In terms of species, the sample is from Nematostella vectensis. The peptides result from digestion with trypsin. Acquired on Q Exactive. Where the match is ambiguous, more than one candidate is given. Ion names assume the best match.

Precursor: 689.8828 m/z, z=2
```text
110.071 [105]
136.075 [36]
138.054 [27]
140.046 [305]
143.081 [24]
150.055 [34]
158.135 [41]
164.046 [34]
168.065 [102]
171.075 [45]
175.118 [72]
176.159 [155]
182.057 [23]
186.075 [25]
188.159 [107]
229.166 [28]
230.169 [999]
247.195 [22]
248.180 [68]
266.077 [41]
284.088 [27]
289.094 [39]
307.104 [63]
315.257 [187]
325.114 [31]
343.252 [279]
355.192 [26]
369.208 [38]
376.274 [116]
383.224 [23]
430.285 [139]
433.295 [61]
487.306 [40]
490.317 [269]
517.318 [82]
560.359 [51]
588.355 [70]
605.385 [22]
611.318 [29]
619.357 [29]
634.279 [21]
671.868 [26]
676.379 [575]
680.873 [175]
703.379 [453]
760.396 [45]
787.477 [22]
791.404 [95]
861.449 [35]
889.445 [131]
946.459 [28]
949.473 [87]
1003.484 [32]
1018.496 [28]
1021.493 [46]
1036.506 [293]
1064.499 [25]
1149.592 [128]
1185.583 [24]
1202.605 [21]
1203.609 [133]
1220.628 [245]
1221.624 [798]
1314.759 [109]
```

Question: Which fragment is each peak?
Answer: cleaved tag at 230.169, a1 at 315.257, b1 at 343.252, y1 at 376.274, b2 at 430.285, y2 at 433.295, y3 at 490.317, b3 at 517.318, a4 at 560.359, b4 at 588.355, y4 at 619.357, y5 at 676.379, precursor-18^2 at 680.873, b5 at 703.379, b6 at 760.396, y6 at 791.404, a7 at 861.449, b7 at 889.445, b8 at 946.459, y8 at 949.473, b9 at 1003.484, y9-18 at 1018.496, y9 at 1036.506

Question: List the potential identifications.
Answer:
1. [TMT6plex]-LSSADGEGGK[TMT6plex] (prob. 0.99)

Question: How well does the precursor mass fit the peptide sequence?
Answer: Using the theoretical m/z of 689.8826, one obtains an error of +0.4 ppm.

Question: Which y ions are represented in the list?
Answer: y1, y2, y3, y4, y5, y6, y8 and y9.